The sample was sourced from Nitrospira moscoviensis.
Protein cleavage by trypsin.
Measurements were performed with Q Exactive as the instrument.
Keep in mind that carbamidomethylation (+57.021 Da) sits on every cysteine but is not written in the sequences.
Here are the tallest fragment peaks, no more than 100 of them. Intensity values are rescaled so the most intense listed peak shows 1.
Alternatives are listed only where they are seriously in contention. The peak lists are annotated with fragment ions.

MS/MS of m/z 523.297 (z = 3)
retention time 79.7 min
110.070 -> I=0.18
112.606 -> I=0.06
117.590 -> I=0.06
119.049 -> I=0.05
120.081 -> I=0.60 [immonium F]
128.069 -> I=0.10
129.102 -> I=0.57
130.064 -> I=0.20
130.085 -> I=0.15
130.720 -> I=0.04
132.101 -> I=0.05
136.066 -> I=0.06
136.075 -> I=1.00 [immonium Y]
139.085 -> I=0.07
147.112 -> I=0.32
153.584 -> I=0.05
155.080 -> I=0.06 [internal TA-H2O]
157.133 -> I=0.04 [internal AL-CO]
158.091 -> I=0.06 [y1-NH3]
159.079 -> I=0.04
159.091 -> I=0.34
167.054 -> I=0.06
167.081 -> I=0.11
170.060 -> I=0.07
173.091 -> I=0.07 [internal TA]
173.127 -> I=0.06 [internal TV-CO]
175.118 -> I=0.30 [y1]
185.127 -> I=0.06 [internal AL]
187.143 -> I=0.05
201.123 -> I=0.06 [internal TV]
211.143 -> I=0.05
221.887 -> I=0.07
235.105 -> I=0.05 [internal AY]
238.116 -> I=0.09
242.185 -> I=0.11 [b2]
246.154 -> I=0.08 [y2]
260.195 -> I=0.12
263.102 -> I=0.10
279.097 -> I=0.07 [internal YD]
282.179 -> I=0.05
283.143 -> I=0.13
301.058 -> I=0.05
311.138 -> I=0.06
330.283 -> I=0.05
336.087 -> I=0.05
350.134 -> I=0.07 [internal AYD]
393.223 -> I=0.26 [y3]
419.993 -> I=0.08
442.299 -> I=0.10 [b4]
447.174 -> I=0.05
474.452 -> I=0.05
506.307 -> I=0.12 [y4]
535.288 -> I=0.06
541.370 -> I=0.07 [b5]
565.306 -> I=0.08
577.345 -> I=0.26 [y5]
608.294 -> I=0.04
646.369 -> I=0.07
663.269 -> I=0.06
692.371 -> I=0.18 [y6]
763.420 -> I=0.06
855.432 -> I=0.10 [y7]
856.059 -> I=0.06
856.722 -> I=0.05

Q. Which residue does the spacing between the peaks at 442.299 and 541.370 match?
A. The difference is 99.071, which corresponds to valine (V), residue mass 99.068.

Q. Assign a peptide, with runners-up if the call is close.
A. KLTVVTAYDALFAR
Match probability: 0.99